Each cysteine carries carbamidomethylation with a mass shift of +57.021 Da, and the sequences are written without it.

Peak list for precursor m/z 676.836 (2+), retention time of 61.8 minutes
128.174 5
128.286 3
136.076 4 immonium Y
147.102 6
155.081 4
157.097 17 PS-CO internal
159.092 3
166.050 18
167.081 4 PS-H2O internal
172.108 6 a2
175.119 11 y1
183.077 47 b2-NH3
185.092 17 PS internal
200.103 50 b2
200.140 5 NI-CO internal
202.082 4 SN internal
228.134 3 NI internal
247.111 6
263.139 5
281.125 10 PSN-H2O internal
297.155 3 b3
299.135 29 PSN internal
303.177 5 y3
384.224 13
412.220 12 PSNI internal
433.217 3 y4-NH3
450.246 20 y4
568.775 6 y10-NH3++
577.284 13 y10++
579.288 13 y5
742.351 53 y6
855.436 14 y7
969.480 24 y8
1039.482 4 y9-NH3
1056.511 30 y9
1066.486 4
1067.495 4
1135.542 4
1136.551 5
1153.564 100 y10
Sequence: AQPSNIYEFGAR - 99%
Modifications: none; Elemental formula: C60H89N17O19; Theoretical neutral mass: 1351.6521 Da; Share of listed intensity explained: 86%; Bonds covered: 9 of 11; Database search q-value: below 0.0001; Measured neutral mass: 1351.657 Da

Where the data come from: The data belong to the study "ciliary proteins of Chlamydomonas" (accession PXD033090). This one is from Chlamydomonas reinhardtii. Conditions of this sample: strain: 21gr (CC-1690, mt+); genotype: wild type; material: cilia. The digestion used trypsin. The fragmentation method was HCD, and the measurements were made on Q Exactive HF.